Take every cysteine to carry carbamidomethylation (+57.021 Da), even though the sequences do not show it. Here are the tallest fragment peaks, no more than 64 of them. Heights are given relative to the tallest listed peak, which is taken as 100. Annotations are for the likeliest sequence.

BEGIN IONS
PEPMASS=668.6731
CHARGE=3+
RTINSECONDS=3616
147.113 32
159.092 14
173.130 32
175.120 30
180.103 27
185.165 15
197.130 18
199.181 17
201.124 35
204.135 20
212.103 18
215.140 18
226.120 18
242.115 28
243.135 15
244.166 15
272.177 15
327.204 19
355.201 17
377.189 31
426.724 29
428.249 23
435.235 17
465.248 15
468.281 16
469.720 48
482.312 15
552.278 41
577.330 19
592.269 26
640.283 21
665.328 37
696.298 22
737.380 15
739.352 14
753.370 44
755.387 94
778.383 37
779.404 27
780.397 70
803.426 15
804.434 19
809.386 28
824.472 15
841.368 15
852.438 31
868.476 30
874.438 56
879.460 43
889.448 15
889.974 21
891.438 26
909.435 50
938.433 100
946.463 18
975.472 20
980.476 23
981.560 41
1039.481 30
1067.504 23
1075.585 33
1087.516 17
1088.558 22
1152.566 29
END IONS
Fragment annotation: y8 (938.433) | y8-CH4SO (874.438) | y8^2 (469.720) | b7 (753.370) | y1 (147.113) | b7^2 (377.189) | b8 (852.438) | y9 (1039.481) | y10 (1152.566) | b8^2 (426.724) | internal PNFGSH (640.283)
Assignment: LPNFGSHVLTPAEM[+15.9949]EAFK
Match probability: 90%
Mods: oxidation on M14 | Formula: C91H138N22O27S | Error: +7.6 ppm | Intensity explained: 25% | Bond coverage: 5 of 17 | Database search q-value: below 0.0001 | Organism: Homo sapiens | Residues the ladder does not order: L1-H7, P11-F17

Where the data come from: The sample comes from Homo sapiens. The proteins underwent trypsin digestion. The instrument was Orbitrap Fusion, and the fragmentation method was HCD.